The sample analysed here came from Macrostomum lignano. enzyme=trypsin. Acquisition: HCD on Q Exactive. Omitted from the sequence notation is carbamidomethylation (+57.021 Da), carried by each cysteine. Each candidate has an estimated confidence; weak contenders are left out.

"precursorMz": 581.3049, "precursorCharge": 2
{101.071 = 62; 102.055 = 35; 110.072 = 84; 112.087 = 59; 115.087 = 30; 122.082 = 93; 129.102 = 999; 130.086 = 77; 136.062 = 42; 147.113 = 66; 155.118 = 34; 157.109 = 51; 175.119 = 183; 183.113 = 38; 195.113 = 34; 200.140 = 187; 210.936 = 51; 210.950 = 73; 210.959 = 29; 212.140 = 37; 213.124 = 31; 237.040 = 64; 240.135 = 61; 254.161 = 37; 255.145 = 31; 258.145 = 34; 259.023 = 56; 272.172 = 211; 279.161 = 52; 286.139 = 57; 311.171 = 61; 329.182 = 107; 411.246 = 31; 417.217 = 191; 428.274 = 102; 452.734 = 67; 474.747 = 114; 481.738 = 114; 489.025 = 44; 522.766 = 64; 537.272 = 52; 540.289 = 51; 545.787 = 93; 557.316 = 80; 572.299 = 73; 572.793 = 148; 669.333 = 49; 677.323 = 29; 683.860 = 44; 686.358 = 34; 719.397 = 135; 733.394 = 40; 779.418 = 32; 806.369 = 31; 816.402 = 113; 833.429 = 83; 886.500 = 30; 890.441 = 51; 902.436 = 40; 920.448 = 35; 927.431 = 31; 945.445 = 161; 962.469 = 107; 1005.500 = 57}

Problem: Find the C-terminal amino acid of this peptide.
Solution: That is arginine (R).

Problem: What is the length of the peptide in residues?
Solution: Number of residues: 9.

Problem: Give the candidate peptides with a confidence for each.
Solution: AKEFEERPR
Posterior probability: 0.99

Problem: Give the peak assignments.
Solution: imm. E = 102.055 | imm. R-NH3 = 112.087 | y1-H2O+ = 157.109 | y1+ = 175.119 | b2-NH3+ = 183.113 | b2+ = 200.140 | int KE-H2O = 240.135 | y2-H2O+ = 254.161 | y2-NH3+ = 255.145 | int KE = 258.145 | y2+ = 272.172 | y4++ = 279.161 | b3-H2O+ = 311.171 | b3+ = 329.182 | y3-NH3+ = 411.246 | y6++ = 417.217 | y3+ = 428.274 | y7++ = 481.738 | y8-NH3++ = 537.272 | y4-NH3+ = 540.289 | y8++ = 545.787 | y4+ = 557.316 | parent-H2O++ = 572.299 | parent-NH3++ = 572.793 | y5-NH3+ = 669.333 | y5+ = 686.358 | y6-NH3+ = 816.402 | y6+ = 833.429 | b7+ = 890.441 | y7-NH3+ = 945.445 | y7+ = 962.469

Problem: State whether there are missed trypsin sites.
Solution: 1 in total, after K2.

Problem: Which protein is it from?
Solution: EF-hand domain-containing protein (BOX15_Mlig019152g1, A0A267GYJ0), residues 691 to 699; it is shared, with other genes numbering 5.